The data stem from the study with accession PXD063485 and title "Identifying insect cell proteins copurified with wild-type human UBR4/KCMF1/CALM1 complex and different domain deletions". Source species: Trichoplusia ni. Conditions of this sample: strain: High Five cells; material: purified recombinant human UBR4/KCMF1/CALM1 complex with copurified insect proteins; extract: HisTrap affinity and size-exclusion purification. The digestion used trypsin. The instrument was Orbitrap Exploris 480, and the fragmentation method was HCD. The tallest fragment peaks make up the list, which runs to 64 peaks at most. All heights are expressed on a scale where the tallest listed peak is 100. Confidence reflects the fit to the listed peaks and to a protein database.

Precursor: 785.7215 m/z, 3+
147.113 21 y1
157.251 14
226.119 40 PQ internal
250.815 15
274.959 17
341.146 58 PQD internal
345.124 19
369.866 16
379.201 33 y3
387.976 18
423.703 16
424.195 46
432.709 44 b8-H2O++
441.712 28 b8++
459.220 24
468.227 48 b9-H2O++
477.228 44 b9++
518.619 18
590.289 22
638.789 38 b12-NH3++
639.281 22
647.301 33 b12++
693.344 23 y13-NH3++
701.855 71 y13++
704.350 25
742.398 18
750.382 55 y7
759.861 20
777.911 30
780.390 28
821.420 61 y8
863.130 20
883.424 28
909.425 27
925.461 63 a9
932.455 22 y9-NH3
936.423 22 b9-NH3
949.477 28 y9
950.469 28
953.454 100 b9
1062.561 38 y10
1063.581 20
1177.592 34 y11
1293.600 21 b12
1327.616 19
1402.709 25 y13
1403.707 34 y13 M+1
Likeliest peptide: QQRGHSSTAPQDLQAGQSVTMK
Assignment confidence: highly likely
Modifications: none | Chemical formula: C95H159N33O35S | Intensity explained: 66% | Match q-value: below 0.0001 | Protein match: HECT-type E3 ubiquitin transferase (LOC113492745, A0A7E5VD20) | Position in protein: 509-530 | Species: Trichoplusia ni | Order taken from the database: Q1-T8, P10-Q11, G16-V19, T20-M21